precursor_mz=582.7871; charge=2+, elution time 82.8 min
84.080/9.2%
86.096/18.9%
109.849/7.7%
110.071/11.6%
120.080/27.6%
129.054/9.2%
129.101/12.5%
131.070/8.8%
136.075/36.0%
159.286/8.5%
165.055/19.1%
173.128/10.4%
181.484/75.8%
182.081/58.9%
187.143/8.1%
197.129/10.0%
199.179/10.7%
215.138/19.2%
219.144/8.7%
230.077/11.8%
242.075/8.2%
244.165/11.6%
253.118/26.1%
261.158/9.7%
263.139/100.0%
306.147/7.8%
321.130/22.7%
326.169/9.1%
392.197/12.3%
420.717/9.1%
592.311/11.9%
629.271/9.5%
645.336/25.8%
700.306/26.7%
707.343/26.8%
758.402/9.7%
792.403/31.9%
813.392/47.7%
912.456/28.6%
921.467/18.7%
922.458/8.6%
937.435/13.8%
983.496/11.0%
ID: NDYVHALVAY
Probability: 99%
Runners-up: none found
Mods: none; Calculated mass: 1163.5611 Da; Precursor mass error: -1.3 ppm; Explained intensity: 33%; Bond coverage: 6 of 9; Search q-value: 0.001; From protein: Protein arginine N-methyltransferase 1 (PRMT1, Q99873); Location: 278-287; Taxon: Homo sapiens; Residues the ladder does not order: N1-D2, Y3-H5
What each peak is: Imm-L/I = 86.10, Imm-H = 110.07, Imm-Y = 136.08, y1+ = 182.08, b2+ = 230.08, y2+ = 253.12, b5+ = 629.27, b6+ = 700.31, b7+ = 813.39, b8+ = 912.46, b9+ = 983.50

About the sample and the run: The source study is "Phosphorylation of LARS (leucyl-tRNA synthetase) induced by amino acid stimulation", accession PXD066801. The biological material was derived from Homo sapiens. Proteins were cut into peptides with trypsin. Instrument = Orbitrap Eclipse.